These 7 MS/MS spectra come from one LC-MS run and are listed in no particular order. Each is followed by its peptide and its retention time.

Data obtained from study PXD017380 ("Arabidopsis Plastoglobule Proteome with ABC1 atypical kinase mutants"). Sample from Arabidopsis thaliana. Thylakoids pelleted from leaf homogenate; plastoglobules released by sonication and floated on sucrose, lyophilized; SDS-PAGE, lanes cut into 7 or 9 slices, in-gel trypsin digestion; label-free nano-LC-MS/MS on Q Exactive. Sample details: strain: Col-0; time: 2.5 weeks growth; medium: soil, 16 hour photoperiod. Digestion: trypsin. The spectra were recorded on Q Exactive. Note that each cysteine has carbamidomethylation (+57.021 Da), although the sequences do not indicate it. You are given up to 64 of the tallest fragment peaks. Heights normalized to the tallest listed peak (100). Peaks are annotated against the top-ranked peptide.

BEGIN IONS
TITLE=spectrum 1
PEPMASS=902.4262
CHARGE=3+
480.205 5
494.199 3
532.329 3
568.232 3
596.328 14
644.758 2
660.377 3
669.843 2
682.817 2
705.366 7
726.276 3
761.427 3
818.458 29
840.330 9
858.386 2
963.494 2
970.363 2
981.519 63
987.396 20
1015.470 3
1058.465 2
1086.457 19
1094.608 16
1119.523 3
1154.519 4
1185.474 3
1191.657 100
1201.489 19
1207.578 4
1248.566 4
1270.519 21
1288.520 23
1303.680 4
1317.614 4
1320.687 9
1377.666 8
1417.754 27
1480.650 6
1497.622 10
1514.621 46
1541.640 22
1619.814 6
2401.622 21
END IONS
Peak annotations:
* 532.33 = y4
* 660.38 = y5 +Q
* 761.43 = y6 +T
* 818.46 = y7 +G
* 981.52 = y8 +Y
* 1094.61 = y9 +I
* 1191.66 = y10 +P
* 596.33 = y10^2
* 1320.69 = y11 +E
* 1417.75 = y12 +P
* 1619.81 = y14 +DS
* 726.28 = b7
* 840.33 = b8 +N
* 987.40 = b9 +F
* 494.20 = b9^2
* 1086.46 = b10 +V
* 1201.49 = b11 +D
* 1288.52 = b12 +S
* 644.76 = b12^2
* 1514.62 = b14 +PE
* 963.49 = y8-18
* 1303.68 = y11-17
* 970.36 = b9-17
* 1270.52 = b12-18
* 1058.47 = a10
Possible identities:
#1 NDNSHGTNFVDSPEPIYGTQFLPR (99%)
Retention time: 38.7 min

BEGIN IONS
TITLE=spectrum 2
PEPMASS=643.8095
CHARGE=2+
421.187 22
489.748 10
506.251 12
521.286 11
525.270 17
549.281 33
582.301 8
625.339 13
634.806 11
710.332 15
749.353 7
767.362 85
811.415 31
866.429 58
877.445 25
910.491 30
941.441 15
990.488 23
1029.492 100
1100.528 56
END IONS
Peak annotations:
* 506.25 = y4
* 710.33 = y6 +GF
* 767.36 = y7 +G
* 866.43 = y8 +V
* 1029.49 = y9 +Y
* 1100.53 = y10 +A
* 421.19 = b3 +WAY
* 749.35 = y7-18
* 634.81 = parent-18^2
Possible identities:
#1 WAYVGGFTEEK (99%)
Retention time: 35.5 min

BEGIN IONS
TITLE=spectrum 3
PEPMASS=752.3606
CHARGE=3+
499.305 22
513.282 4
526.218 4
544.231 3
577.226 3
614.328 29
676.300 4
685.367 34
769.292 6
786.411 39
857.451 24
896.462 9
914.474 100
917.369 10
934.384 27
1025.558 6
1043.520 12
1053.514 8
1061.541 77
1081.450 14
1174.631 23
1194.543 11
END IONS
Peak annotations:
* 499.31 = y4
* 614.33 = y5 +D
* 685.37 = y6 +A
* 786.41 = y7 +T
* 857.45 = y8 +A
* 914.47 = y9 +G
* 1061.54 = y10 +F
* 1174.63 = y11 +L
* 544.23 = b5
* 934.38 = b8 +ENF
* 1081.45 = b9 +F
* 1194.54 = b10 +L
* 896.46 = y9-18
* 1043.52 = y10-18
* 526.22 = b5-18
* 769.29 = b7-18
* 917.37 = b8-17
Possible identities:
#1 EEVGEENFFLFGATADQVPR (99%)
Retention time: 43.7 min

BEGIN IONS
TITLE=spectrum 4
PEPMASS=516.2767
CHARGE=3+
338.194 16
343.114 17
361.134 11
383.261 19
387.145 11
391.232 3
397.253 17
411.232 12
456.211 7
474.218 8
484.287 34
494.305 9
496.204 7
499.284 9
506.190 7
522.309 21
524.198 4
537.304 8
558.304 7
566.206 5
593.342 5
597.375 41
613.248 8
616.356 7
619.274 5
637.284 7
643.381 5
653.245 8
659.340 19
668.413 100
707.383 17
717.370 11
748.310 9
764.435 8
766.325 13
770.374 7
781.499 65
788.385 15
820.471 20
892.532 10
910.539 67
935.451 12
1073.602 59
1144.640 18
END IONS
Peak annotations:
* 397.25 = y3 +HIK
* 484.29 = y4 +S
* 597.38 = y5 +L
* 668.41 = y6 +A
* 781.50 = y7 +I
* 910.54 = y8 +E
* 1073.60 = y9 +Y
* 537.30 = y9^2
* 1144.64 = y10 +A
* 411.23 = y11^3 +S
* 717.37 = y13^2 +SD
* 474.22 = b5
* 637.28 = b6 +Y
* 766.33 = b7 +E
* 892.53 = y8-18
* 456.21 = b5-18
* 619.27 = b6-18
* 748.31 = b7-18
* 361.13 = internal SDSA
Possible identities:
#1 LSDSAYEIALSHIK (99%)
Retention time: 35.8 min

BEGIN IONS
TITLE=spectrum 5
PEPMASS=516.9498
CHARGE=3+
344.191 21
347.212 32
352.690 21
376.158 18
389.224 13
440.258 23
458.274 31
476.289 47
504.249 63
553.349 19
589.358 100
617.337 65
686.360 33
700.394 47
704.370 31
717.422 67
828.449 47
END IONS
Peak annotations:
* 589.36 = y5
* 717.42 = y6 +Q
* 389.22 = b3 +KLM(+15.99)
* 504.25 = b4 +D
* 617.34 = b5 +I
* 704.37 = b6 +S
* 352.69 = b6^2
* 700.39 = y6-17
* 828.45 = y7-17
* 686.36 = b6-18
* 376.16 = internal LM(+15.99)D
Possible identities:
#1 KLM(+15.99)DISQQLETVK (99%)
Retention time: 31.0 min

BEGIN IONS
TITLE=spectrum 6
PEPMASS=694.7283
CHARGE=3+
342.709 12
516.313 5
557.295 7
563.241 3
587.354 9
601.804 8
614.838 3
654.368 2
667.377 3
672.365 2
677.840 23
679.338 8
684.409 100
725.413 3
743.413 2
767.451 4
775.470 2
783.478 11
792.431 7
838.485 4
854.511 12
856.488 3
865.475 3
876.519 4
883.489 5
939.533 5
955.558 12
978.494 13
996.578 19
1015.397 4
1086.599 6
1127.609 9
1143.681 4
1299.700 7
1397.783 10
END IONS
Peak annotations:
* 516.31 = y4
* 587.35 = y5 +A
* 684.41 = y6 +P
* 342.71 = y6^2
* 783.48 = y7 +V
* 854.51 = y8 +A
* 955.56 = y9 +T
* 1086.60 = y10 +M
* 1397.78 = y13 +PTI
* 557.30 = b6
* 883.49 = b9 +KPT
* 996.58 = b10 +I
* 1127.61 = b11 +M
* 614.84 = b12^2 +T
* 1299.70 = b13 +A
* 667.38 = b7-18
* 865.48 = b9-18
Possible identities:
#1 GDVTALKPTIMTAVPAILDR (99%)
Retention time: 40.6 min

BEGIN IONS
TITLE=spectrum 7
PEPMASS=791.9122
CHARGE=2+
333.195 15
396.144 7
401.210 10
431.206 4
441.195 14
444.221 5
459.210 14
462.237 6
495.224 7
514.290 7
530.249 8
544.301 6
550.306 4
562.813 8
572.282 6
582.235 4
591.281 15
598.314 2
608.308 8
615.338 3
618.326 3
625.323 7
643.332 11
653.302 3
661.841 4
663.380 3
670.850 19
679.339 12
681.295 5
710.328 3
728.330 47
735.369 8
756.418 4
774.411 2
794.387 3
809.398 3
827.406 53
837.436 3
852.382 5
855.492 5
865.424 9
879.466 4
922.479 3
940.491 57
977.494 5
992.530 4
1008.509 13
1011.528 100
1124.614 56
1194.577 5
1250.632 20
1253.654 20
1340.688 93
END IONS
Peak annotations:
* 333.20 = y2 +WK
* 462.24 = y3 +E
* 591.28 = y4 +E
* 728.33 = y5 +H
* 827.41 = y6 +V
* 940.49 = y7 +I
* 1011.53 = y8 +A
* 1124.61 = y9 +L
* 562.81 = y9^2
* 1253.65 = y10 +E
* 1340.69 = y11 +S
* 670.85 = y11^2
* 735.37 = y12^2 +E
* 459.21 = b4
* 643.33 = b6 +LA
* 756.42 = b7 +I
* 855.49 = b8 +V
* 1250.63 = b11 +HEE
* 444.22 = y3-18
* 710.33 = y5-18
* 809.40 = y6-18
* 922.48 = y7-18
* 618.33 = y10-18^2
* 661.84 = y11-18^2
* 441.20 = b4-18
* 625.32 = b6-18
* 615.34 = a6
* 495.22 = internal VHEE
* 582.24 = internal HEEW
Possible identities:
#1 LESELAIVHEEWK (99%)
Retention time: 35.2 min